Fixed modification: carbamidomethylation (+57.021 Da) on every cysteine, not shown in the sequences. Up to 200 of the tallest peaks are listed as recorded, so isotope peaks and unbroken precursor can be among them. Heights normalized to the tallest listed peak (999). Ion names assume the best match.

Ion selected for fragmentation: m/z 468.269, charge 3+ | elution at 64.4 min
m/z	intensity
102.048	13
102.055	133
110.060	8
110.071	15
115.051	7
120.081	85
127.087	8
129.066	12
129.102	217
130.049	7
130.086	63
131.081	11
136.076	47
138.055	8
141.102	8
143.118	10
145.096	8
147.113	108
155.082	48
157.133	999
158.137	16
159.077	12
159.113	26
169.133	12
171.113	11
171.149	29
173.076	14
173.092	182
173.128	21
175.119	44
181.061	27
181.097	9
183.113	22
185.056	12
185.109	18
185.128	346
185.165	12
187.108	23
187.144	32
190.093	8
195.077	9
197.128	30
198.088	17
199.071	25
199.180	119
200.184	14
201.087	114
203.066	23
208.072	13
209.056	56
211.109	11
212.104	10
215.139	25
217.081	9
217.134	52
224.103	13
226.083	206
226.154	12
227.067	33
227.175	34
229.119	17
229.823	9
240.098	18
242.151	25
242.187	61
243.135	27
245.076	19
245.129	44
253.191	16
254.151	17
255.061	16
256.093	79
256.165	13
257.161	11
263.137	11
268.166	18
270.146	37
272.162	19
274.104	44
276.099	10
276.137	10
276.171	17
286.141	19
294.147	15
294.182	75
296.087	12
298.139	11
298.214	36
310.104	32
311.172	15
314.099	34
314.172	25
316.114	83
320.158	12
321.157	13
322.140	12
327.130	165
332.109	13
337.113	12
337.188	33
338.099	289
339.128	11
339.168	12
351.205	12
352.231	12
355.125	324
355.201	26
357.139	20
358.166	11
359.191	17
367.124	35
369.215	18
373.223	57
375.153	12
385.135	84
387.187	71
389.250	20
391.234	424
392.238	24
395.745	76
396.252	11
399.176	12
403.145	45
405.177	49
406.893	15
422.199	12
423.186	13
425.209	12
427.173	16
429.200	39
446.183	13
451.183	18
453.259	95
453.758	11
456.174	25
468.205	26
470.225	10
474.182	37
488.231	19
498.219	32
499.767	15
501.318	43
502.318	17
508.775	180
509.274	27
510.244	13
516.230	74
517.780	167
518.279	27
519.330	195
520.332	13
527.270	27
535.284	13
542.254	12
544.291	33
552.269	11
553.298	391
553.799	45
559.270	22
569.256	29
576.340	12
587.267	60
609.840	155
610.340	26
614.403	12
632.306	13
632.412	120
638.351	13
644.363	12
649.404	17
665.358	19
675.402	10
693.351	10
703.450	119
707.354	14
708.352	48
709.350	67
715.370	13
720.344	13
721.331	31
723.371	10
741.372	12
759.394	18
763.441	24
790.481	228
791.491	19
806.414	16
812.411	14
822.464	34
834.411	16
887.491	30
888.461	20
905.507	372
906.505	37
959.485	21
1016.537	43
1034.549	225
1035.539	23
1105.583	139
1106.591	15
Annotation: 102.06 -> immonium E, 120.08 -> immonium F, 129.10 -> y1-H2O+, 130.09 -> y1-NH3+, 131.08 -> internal SA-CO, 147.11 -> y1+, 157.13 -> a2+, 158.14 -> a2+ M+1, 159.08 -> internal SA, 173.09 -> internal AE-CO, 185.06 -> internal DS-H2O, 185.13 -> b2+, 199.18 -> internal LL-CO, 200.18 -> internal LL-CO M+1, 201.09 -> internal AE, 203.07 -> internal DS, 217.08 -> internal ED-CO, 217.13 -> internal PF-CO, 226.15 -> internal KP, 227.07 -> internal ED-H2O, 227.18 -> internal LL, 242.19 -> internal LK, 245.08 -> internal ED, 245.13 -> internal PF, 254.15 -> internal SAL-H2O, 256.09 -> internal DSA-H2O, 272.16 -> internal SAL, 274.10 -> internal DSA, 276.17 -> y2-H2O+, 294.18 -> y2+, 298.21 -> b3+, 314.10 -> internal EDS-H2O, 314.17 -> internal LAE, 316.11 -> internal AED, 332.11 -> internal EDS, 352.23 -> y6++, 373.22 -> y3-H2O+, 387.19 -> internal DSAL, 391.23 -> y3+, 392.24 -> y3+ M+1, 395.75 -> y7++, 403.15 -> internal AEDS, 406.89 -> y11+++, 429.20 -> internal LAED, 453.26 -> y8++, 453.76 -> y8++ M+1, 501.32 -> y4-H2O+, 502.32 -> y4-H2O+ M+1, 508.78 -> y9-H2O++, 509.27 -> y9-H2O++ M+1, 517.78 -> y9++, 518.28 -> y9++ M+1, 519.33 -> y4+, 520.33 -> y4+ M+1, 544.29 -> y10-H2O++, 553.30 -> y10++, 553.80 -> y10++ M+1, 609.84 -> y11++, 610.34 -> y11++ M+1, 632.41 -> y5+, 703.45 -> y6+, 790.48 -> y7+, 791.49 -> y7+ M+1, 887.49 -> y8-H2O+, 905.51 -> y8+, 906.51 -> y8+ M+1, 1016.54 -> y9-H2O+, 1034.55 -> y9+, 1105.58 -> y10+, 1106.59 -> y10+ M+1
Proposed peptides:
#1 ALLAEDSALKPFK (confidence 99%)
Chemical formula: C65H107N15O19
Calculated monoisotopic mass: 1401.7868 Da
Explained intensity: 66%
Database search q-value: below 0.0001
Stretches of unproven order: A1-L2

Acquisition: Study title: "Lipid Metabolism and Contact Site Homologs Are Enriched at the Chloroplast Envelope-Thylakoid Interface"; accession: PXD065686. Source species: Lathyrus oleraceus. Conditions of this sample: material: chloroplast membrane fraction; extract: sucrose gradient membrane fraction, in-gel tryptic digest. Protease: trypsin. The instrument in this experiment was Orbitrap Eclipse.